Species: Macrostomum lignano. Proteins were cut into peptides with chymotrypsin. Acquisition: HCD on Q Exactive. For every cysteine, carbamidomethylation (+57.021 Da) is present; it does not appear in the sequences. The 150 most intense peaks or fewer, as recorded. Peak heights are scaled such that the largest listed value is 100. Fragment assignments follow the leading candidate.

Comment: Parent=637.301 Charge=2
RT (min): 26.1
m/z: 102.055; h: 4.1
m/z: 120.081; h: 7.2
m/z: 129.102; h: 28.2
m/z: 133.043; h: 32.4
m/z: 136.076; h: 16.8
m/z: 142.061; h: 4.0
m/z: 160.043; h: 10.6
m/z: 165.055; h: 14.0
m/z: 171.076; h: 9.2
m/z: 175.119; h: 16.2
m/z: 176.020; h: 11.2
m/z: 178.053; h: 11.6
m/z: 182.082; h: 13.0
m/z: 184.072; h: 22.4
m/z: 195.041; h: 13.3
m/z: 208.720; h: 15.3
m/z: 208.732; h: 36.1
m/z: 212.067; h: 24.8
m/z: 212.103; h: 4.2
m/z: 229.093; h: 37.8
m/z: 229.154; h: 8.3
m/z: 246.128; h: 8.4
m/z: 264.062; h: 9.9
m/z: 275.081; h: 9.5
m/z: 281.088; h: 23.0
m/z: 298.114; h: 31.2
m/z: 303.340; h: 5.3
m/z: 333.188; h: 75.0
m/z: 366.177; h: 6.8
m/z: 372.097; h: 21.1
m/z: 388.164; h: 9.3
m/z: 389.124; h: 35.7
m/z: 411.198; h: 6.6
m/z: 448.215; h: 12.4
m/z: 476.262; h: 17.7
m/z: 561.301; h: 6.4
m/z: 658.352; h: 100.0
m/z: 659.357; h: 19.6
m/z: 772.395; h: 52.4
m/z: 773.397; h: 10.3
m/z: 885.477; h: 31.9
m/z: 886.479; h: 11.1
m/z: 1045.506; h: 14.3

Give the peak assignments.
y1 175.12
y3 333.19
y4 448.22
y5 561.30
y6 658.35
y7 772.40
y8 885.48
y9 1045.51
b2 229.09
b3 389.12
b2-17 212.07
b3-17 372.10
internal NP 212.10
internal NC 275.08
internal NCL 388.16
C(cam) immonium 133.04
y6 M+1 659.36
y7 M+1 773.40
y8 M+1 886.48

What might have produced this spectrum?
1. NNCLNPIDGTR - 0.99

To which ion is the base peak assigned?
Peak at m/z 658.352, assigned y6: the last 6 residues (PIDGTR), charge 1+.